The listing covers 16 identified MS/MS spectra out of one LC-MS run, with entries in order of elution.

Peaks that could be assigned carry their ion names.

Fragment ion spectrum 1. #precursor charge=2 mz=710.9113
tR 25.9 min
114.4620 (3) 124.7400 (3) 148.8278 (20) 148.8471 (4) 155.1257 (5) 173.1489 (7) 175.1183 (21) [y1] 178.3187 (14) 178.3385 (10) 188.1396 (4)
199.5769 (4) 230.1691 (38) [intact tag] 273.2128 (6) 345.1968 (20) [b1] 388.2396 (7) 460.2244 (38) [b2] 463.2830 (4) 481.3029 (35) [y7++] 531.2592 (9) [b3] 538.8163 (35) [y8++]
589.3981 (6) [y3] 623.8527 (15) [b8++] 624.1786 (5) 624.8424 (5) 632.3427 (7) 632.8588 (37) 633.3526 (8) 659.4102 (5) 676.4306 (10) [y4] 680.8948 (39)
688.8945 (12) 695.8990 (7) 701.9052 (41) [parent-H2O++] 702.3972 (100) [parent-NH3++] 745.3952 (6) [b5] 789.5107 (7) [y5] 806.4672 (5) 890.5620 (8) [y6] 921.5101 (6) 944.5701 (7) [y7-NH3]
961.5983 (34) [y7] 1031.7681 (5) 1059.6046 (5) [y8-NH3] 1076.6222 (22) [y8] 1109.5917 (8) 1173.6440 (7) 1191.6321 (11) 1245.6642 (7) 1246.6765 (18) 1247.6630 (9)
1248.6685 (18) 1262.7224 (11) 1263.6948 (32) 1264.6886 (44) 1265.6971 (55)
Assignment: [TMT6plex]-DDATLSGK[TMT6plex]R
Assignment confidence: confident
Calculated monoisotopic mass: 1419.8087 Da
Precursor mass error: -0.5 ppm
Matched intensity: 50%
Bonds covered: 7 of 8
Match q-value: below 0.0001
Protein: 28 kDa heat- and acid-stable phosphoprotein (PDAP1, Q13442)
Precursor neutral mass: 1419.808 Da
Residues the ladder does not order: G7-K8

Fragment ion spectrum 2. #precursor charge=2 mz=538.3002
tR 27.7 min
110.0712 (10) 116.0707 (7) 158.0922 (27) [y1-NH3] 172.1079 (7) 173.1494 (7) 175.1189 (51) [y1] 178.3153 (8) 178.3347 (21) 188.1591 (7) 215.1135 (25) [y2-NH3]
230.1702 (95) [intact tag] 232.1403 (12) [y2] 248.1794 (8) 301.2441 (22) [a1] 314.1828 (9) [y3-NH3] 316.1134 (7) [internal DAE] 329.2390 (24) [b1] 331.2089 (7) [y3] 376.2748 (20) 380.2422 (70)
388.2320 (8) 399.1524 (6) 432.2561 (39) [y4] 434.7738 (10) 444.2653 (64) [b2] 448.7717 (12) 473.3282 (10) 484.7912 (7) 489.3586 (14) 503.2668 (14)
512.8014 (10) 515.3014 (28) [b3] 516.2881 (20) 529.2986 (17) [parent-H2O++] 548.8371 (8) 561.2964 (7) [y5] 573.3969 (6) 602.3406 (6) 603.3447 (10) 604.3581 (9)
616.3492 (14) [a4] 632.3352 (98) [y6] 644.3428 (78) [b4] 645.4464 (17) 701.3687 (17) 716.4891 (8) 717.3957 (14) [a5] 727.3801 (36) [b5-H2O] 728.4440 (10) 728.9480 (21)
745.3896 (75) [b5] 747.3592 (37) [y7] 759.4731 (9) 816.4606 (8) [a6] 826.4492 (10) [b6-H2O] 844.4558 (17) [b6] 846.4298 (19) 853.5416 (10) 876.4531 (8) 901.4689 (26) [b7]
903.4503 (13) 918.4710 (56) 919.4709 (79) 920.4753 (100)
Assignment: [TMT6plex]-VDAETVGR
Assignment confidence: confident
Calculated monoisotopic mass: 1074.5872 Da
Precursor mass error: -1.3 ppm
Matched intensity: 56%
Bonds covered: 7 of 7
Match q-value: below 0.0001
Protein: Uridine 5'-monophosphate synthase (UMPS, P11172)
Precursor neutral mass: 1074.586 Da
Residues the ladder does not order: none

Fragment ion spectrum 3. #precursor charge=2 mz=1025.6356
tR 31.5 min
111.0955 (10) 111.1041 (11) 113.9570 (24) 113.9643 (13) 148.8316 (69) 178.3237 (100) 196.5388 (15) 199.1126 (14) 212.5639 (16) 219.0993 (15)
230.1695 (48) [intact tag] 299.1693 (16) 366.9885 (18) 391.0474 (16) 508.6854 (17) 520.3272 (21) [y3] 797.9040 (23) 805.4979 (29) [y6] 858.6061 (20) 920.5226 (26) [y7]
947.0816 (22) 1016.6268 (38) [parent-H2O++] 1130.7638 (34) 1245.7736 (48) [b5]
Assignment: [TMT6plex]-K[TMT6plex]AK[TMT6plex]DDATLSGK[TMT6plex]
Assignment confidence: fairly confident
Calculated monoisotopic mass: 2049.2605 Da
Precursor mass error: -1.9 ppm
Matched intensity: 32%
Bonds covered: 3 of 10
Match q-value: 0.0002
Protein: 28 kDa heat- and acid-stable phosphoprotein (PDAP1, Q13442)
Precursor neutral mass: 2049.257 Da
Residues the ladder does not order: K1-D4, A6-L8, S9-K11

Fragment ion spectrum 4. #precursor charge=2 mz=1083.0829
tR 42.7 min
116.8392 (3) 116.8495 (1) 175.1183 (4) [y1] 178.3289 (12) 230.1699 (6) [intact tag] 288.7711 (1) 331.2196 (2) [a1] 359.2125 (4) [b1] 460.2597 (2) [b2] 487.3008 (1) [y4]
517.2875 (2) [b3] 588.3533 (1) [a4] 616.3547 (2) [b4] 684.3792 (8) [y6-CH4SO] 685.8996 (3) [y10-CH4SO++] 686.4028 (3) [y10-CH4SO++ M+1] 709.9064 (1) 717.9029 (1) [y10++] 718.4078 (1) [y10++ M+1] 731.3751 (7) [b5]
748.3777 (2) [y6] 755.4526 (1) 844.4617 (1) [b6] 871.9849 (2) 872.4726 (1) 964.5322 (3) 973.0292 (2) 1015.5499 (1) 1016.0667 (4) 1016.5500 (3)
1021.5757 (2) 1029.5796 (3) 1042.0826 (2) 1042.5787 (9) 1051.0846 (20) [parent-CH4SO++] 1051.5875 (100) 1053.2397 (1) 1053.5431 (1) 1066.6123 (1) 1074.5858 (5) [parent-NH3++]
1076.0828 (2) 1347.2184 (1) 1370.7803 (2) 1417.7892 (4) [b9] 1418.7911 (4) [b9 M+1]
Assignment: [TMT6plex]-ETGVDLTK[TMT6plex]DNM[Oxidation]ALQR
Assignment confidence: confident
Calculated monoisotopic mass: 2164.1564 Da
Precursor mass error: -2.4 ppm
Matched intensity: 34%
Bonds covered: 9 of 14
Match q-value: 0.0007
Protein: Stress-70 protein, mitochondrial (HSPA9, P38646)
Precursor neutral mass: 2164.151 Da
Residues the ladder does not order: T7-D9, N10-M11, A12-Q14

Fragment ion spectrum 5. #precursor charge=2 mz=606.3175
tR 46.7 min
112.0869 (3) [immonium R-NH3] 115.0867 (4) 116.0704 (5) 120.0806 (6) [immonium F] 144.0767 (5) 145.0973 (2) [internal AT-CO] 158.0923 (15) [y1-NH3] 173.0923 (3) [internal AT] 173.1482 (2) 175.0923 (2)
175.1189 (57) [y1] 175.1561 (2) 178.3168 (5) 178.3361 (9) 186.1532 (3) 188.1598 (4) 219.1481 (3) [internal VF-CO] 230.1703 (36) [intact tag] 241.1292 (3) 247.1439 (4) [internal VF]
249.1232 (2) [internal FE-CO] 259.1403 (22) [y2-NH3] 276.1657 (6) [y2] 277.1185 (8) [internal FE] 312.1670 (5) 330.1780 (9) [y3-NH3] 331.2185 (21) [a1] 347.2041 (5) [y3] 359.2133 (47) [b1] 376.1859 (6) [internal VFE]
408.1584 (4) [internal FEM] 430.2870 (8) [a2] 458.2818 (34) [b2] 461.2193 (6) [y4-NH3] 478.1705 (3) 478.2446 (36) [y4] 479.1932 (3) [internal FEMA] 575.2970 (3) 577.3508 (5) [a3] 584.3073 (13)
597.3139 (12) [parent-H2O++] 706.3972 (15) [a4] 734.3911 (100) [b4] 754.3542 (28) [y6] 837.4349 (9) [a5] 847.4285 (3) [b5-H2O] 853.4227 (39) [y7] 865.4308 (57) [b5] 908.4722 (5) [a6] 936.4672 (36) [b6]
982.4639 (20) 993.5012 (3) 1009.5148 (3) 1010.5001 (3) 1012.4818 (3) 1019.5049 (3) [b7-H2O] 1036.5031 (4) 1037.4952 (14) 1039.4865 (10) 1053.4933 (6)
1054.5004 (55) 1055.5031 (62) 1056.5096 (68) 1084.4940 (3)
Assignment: [TMT6plex]-EVFEMATR
Assignment confidence: confident
Calculated monoisotopic mass: 1210.6219 Da
Precursor mass error: -1.2 ppm
Matched intensity: 67%
Bonds covered: 6 of 7
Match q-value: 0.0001
Precursor neutral mass: 1210.620 Da
Residues the ladder does not order: F3-E4

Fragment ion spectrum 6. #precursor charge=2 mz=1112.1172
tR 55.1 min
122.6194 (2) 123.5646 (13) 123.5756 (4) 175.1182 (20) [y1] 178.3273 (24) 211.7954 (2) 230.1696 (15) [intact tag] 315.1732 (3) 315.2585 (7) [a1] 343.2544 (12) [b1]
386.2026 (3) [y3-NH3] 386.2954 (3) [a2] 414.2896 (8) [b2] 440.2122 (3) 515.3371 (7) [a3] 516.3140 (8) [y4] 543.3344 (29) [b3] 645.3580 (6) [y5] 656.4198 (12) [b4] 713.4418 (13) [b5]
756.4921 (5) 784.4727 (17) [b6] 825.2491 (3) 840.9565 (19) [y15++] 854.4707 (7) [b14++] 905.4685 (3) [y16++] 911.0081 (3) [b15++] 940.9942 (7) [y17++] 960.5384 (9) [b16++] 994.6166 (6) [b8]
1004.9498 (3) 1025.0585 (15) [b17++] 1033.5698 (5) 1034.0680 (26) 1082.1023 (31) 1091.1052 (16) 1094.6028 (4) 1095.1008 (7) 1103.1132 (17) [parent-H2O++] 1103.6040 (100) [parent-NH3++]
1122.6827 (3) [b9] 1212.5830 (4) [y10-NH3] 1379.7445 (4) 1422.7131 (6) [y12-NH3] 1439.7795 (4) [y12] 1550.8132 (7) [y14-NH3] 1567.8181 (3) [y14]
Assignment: [TMT6plex]-LAEIGAPIQGNREELVER
Assignment confidence: confident
Calculated monoisotopic mass: 2222.2222 Da
Precursor mass error: -1.1 ppm
Matched intensity: 70%
Bonds covered: 13 of 17
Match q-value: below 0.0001
Protein: Splicing factor 3B subunit 2 (SF3B2, Q13435)
Precursor neutral mass: 2222.220 Da
Residues the ladder does not order: P7-I8, G10-E13

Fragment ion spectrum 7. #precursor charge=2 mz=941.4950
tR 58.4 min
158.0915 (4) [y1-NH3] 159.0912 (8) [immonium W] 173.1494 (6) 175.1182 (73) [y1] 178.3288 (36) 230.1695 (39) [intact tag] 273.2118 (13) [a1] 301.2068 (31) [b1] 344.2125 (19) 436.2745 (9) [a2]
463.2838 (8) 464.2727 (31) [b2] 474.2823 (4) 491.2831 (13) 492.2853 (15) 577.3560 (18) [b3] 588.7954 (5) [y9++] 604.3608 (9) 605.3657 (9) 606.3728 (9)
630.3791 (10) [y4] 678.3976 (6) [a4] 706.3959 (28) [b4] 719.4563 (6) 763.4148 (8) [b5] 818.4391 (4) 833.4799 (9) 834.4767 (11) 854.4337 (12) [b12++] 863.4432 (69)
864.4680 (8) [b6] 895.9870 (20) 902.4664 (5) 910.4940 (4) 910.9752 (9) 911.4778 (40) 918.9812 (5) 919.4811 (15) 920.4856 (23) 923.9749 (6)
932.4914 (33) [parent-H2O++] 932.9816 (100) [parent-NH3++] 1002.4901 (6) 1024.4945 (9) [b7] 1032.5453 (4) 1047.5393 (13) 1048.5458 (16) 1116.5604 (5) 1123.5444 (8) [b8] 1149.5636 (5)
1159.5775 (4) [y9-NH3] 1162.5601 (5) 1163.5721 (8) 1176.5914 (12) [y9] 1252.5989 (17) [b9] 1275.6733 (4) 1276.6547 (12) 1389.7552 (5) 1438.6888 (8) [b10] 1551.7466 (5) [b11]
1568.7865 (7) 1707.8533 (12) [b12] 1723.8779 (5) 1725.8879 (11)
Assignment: [TMT6plex]-AYLEGTC[Carbamidomethyl]VEWLRR
Assignment confidence: confident
Calculated monoisotopic mass: 1880.9770 Da
Precursor mass error: -0.8 ppm
Matched intensity: 53%
Bonds covered: 12 of 12
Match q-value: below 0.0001
Protein: HLA class I histocompatibility antigen, C alpha chain (HLA-C, P10321)
Precursor neutral mass: 1880.975 Da
Residues the ladder does not order: none

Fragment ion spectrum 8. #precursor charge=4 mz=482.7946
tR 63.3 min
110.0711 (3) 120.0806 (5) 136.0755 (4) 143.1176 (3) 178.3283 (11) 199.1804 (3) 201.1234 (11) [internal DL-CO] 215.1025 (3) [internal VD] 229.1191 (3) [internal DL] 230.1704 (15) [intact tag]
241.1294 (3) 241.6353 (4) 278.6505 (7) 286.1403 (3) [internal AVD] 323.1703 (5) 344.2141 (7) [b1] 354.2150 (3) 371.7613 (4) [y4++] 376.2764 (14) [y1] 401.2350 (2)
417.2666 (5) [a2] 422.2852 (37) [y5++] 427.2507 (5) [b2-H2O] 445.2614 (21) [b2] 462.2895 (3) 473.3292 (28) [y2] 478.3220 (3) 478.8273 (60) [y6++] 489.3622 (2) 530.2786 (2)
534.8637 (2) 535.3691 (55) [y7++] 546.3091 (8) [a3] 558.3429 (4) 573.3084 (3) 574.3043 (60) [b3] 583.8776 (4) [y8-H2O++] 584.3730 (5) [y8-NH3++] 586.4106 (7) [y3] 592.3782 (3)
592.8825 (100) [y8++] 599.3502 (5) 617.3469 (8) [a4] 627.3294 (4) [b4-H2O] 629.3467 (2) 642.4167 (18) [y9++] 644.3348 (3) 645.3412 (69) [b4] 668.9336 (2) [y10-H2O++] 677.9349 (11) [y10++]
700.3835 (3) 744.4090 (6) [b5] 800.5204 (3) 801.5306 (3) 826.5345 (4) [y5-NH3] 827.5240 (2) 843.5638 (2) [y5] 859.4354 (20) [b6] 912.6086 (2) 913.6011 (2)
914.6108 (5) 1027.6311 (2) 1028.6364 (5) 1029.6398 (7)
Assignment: [TMT6plex]-NTEAVDLITRLPK[TMT6plex]
Assignment confidence: confident
Calculated monoisotopic mass: 1927.1508 Da
Precursor mass error: -0.8 ppm
Matched intensity: 83%
Bonds covered: 12 of 12
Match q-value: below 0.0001
Protein: Large ribosomal subunit protein bL27m (MRPL27, Q9P0M9)
Precursor neutral mass: 1927.149 Da
Residues the ladder does not order: none

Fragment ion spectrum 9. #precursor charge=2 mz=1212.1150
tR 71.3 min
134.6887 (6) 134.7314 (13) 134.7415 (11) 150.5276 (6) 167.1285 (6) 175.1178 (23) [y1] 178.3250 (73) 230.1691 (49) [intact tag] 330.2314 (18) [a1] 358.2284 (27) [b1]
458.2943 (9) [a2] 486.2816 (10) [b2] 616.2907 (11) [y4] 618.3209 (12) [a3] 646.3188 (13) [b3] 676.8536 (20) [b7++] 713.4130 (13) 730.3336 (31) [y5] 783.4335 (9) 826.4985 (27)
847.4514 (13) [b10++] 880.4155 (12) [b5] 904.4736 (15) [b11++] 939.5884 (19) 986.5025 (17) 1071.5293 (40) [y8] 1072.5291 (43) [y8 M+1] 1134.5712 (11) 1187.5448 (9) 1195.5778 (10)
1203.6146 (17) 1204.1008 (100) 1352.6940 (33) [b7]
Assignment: [TMT6plex]-QQC[Carbamidomethyl]FSK[TMT6plex]DIVENYFMR
Assignment confidence: confident
Calculated monoisotopic mass: 2422.2179 Da
Precursor mass error: -1.0 ppm
Matched intensity: 52%
Bonds covered: 8 of 14
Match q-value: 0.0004
Protein: Transcription intermediary factor 1-beta (TRIM28, Q13263)
Precursor neutral mass: 2422.215 Da
Residues the ladder does not order: F4-S5, K6-D7, I8-E10, Y12-M14

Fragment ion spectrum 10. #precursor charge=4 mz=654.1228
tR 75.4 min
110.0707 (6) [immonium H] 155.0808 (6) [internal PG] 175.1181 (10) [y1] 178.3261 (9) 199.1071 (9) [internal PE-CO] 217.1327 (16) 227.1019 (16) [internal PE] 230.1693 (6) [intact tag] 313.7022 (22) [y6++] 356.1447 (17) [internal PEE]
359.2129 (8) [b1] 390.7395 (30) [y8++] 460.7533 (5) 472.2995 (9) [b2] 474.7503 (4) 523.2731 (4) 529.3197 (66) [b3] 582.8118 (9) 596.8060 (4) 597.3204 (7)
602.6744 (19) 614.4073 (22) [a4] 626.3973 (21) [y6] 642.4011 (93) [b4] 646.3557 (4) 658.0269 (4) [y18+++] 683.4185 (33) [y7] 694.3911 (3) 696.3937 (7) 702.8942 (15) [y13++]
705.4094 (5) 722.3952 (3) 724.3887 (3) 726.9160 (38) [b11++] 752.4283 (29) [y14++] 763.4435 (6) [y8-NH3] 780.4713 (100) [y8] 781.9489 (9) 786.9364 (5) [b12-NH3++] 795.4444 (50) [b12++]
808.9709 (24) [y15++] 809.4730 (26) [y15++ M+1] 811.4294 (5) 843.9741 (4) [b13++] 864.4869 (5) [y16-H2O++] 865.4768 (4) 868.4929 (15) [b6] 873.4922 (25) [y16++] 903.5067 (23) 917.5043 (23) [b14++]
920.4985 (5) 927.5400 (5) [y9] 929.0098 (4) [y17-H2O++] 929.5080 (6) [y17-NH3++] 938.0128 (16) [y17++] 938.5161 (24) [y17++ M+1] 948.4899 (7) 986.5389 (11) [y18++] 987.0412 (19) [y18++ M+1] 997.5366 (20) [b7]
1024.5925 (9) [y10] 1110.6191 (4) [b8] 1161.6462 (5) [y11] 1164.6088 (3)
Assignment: [TMT6plex]-ELGLPEELVSRHPFPGPGLAIR
Assignment confidence: confident
Calculated monoisotopic mass: 2612.4641 Da
Precursor mass error: -0.8 ppm
Matched intensity: 85%
Bonds covered: 16 of 21
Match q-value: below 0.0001
Protein: GMP synthase [glutamine-hydrolyzing] (GMPS, P49915)
Precursor neutral mass: 2612.462 Da
Residues the ladder does not order: S10-R11, P17-I21

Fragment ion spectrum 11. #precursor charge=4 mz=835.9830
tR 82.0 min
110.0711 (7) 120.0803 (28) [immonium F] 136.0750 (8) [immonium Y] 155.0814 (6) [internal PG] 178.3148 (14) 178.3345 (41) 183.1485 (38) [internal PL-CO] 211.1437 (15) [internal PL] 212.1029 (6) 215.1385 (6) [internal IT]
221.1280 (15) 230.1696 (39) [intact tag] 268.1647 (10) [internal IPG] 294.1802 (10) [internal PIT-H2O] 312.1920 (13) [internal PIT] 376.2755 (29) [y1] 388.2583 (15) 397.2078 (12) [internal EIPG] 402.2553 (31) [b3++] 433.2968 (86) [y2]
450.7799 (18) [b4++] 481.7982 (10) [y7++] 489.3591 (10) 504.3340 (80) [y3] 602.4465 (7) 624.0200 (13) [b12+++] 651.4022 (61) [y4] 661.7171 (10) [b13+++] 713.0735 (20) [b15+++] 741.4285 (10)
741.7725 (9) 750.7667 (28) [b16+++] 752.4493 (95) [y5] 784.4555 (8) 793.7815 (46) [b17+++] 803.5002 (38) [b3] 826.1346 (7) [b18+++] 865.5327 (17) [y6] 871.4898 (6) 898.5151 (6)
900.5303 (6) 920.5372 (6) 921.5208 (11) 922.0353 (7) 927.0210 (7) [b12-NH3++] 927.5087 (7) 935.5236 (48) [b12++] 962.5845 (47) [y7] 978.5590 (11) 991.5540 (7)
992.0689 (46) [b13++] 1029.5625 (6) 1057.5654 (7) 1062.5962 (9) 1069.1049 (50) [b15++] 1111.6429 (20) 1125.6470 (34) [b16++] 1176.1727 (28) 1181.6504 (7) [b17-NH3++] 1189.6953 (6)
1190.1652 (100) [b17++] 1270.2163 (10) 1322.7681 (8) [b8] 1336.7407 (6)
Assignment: [TMT6plex]-K[TMT6plex]SEPPPLDRVYEIPGLEPITFAGK[TMT6plex]
Assignment confidence: confident
Calculated monoisotopic mass: 3339.9051 Da
Precursor mass error: -0.7 ppm
Matched intensity: 79%
Bonds covered: 14 of 23
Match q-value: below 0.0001
Protein: Large ribosomal subunit protein mL37 (MRPL37, Q9BZE1)
Precursor neutral mass: 3339.903 Da
Residues the ladder does not order: K1-E3, P5-D8, R9-E12, P14-G15

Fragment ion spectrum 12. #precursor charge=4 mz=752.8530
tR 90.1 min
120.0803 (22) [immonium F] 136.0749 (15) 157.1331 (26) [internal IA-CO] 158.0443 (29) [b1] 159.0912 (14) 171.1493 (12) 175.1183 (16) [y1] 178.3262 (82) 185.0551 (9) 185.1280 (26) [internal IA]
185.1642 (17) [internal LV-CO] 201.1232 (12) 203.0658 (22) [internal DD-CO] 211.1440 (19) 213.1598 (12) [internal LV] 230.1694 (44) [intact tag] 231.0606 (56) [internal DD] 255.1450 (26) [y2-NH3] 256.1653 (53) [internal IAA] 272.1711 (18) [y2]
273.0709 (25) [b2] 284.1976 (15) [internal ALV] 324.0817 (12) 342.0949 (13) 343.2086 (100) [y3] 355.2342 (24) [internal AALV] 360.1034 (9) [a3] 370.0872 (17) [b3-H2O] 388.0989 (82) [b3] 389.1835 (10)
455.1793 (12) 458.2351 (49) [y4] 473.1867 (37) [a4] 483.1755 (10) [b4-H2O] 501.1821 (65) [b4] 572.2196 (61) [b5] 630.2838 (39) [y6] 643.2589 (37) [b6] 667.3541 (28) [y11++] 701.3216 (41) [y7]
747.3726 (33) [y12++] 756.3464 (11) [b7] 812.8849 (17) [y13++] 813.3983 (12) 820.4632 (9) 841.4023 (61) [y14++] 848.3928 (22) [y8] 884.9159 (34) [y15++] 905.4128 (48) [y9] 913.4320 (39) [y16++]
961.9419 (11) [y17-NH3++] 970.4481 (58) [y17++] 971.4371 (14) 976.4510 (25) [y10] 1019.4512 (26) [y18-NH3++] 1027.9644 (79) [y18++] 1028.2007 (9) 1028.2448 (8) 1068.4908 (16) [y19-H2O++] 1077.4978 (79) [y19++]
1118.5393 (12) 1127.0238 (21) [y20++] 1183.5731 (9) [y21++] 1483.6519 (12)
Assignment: [Acetyl]-DDDIAALVVDNGSGMC[Carbamidomethyl]K[TMT6plex]AGFAGDDAPR
Assignment confidence: confident
Calculated monoisotopic mass: 3007.3854 Da
Precursor mass error: -0.8 ppm
Matched intensity: 85%
Bonds covered: 25 of 26
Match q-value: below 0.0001
Protein: Actin, cytoplasmic 1 (ACTB, P60709)
Precursor neutral mass: 3007.383 Da
Residues the ladder does not order: G22-D23

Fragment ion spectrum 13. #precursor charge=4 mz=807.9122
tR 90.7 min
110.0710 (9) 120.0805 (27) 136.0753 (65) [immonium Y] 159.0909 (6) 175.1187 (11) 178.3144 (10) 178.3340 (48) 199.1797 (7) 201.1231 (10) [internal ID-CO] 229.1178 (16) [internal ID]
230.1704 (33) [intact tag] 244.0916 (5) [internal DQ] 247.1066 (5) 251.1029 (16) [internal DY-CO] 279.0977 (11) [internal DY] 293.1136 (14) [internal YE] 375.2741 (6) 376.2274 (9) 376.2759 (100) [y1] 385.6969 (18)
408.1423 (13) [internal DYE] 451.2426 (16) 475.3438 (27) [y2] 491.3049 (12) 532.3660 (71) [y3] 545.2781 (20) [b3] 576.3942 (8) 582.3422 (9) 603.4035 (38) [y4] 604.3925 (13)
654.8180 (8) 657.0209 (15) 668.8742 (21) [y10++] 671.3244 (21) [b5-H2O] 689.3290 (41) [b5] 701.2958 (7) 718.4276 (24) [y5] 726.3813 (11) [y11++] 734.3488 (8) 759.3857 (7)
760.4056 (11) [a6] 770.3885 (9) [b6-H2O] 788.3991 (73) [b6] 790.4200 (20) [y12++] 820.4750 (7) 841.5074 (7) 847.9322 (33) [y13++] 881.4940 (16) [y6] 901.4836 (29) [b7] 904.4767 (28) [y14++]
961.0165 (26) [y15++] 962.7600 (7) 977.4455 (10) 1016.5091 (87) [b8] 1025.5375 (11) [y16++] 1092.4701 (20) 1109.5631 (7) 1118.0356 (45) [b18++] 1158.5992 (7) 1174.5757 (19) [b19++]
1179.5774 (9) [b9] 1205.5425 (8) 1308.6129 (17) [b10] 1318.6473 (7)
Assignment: [TMT6plex]-AEDGSVIDYELIDQDARDLYDAGVK[TMT6plex]
Assignment confidence: confident
Calculated monoisotopic mass: 3227.6240 Da
Precursor mass error: -1.3 ppm
Matched intensity: 74%
Bonds covered: 19 of 24
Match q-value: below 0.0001
Protein: Annexin A2 (ANXA2, P07355)
Precursor neutral mass: 3227.620 Da
Residues the ladder does not order: A1-D3, G4-S5, A16-D18

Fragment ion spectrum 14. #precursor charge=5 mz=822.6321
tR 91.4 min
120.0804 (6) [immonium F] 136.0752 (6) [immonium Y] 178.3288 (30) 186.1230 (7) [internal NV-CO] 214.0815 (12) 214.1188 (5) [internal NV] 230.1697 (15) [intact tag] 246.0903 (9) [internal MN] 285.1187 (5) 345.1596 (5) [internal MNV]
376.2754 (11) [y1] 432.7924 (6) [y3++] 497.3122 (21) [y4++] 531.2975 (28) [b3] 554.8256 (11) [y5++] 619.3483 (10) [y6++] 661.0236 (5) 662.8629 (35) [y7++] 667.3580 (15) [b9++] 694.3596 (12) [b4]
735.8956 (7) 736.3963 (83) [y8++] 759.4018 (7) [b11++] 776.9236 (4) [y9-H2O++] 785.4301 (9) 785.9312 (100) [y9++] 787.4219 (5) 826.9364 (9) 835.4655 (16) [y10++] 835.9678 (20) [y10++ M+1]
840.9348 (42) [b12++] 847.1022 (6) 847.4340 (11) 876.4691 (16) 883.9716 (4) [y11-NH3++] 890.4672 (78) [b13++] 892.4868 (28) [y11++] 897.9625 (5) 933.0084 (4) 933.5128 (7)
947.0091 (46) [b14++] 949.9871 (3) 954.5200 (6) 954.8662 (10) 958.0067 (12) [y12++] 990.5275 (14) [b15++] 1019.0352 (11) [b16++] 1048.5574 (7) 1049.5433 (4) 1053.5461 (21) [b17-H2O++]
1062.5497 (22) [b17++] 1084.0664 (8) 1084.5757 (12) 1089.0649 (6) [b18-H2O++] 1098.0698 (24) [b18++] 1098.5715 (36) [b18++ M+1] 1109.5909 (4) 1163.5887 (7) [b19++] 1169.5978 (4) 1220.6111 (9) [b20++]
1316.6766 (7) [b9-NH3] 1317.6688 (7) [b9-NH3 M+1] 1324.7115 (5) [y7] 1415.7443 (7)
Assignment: [TMT6plex]-SVDYPC[Carbamidomethyl]LLRPSYVLSGSAMNVVFSEDEMK[TMT6plex]K[TMT6plex]
Assignment confidence: confident
Calculated monoisotopic mass: 4108.1292 Da
Precursor mass error: -1.2 ppm
Matched intensity: 81%
Bonds covered: 21 of 29
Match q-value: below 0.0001
Protein: Carbamoyl-phosphate synthase [ammonia], mitochondrial (CPS1, P31327)
Precursor neutral mass: 4108.124 Da
Residues the ladder does not order: S1-D3, P5-R9, P10-S11, M28-K29

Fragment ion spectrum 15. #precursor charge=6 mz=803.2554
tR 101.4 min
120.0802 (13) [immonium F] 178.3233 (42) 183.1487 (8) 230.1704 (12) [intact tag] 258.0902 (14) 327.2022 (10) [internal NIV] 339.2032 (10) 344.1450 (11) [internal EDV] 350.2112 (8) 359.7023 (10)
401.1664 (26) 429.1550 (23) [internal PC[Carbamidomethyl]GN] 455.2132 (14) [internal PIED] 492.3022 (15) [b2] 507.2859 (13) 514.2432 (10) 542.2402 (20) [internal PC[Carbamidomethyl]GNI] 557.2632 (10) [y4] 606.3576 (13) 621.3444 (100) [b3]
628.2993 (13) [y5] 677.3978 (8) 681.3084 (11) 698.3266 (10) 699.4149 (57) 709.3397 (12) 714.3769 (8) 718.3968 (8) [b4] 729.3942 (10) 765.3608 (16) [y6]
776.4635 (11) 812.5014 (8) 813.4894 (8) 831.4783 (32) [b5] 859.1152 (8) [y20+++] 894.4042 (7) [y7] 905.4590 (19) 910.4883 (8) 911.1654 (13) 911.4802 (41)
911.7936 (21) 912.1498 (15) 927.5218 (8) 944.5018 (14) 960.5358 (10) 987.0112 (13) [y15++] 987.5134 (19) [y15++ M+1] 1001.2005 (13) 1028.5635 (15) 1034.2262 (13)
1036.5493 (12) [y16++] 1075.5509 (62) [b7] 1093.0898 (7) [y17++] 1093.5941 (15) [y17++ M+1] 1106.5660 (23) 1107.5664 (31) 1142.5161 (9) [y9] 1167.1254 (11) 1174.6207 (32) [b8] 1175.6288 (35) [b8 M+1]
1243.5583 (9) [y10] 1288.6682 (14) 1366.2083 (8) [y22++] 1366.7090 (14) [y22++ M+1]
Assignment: [TMT6plex]-YVEPIEDVPC[Carbamidomethyl]GNIVGLVGVDQFLVK[TMT6plex]TGTITTFEHAHNMR
Assignment confidence: fairly confident
Calculated monoisotopic mass: 4813.4977 Da
Precursor mass error: -1.9 ppm
Matched intensity: 49%
Bonds covered: 17 of 38
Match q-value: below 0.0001
Protein: Elongation factor 2 (EEF2, P13639)
Precursor neutral mass: 4813.489 Da
Residues the ladder does not order: Y1-V2, E6-D7, P9-V17, G18-V19, D20-F22, K25-I29, T31-F32, H36-R39

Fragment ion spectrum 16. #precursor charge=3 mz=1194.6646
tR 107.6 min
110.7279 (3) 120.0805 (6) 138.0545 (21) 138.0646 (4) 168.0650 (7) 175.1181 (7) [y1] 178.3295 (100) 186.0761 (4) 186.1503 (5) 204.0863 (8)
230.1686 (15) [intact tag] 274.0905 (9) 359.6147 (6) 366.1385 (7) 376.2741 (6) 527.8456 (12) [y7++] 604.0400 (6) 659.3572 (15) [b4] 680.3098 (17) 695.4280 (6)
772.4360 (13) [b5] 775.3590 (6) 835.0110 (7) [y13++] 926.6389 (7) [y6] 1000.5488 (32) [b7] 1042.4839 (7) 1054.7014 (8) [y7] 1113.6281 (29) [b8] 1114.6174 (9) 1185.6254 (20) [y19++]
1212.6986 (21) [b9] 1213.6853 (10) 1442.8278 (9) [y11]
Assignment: [TMT6plex]-NLSDLIDLVPSLC[Carbamidomethyl]EDLLSSVDQPLK[TMT6plex]IAR
Assignment confidence: fairly confident
Calculated monoisotopic mass: 3580.9792 Da
Precursor mass error: -2.0 ppm
Matched intensity: 44%
Bonds covered: 10 of 27
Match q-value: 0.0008
Protein: F-actin-capping protein subunit beta (CAPZB, P47756)
Precursor neutral mass: 3580.972 Da
Residues the ladder does not order: N1-D4, I6-D7, P10-D15, S18-D21, P23-A27

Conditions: The specimen is from Homo sapiens. The study tests whether reduced nicotinamide mononucleotide (NMNH) raises NAD+ and NADH more strongly than NMN and how it affects glycolysis, the TCA cycle and cell growth. Proteomics of human cultured cells treated with NMNH or control used TMT sixplex labelling, so each run holds a mix of conditions, apparently split into HPLC fractions. Experimental condition: material: cultured cells. Peptides were produced with trypsin as the protease. The instrument was Orbitrap Fusion Lumos, and the fragmentation method was HCD.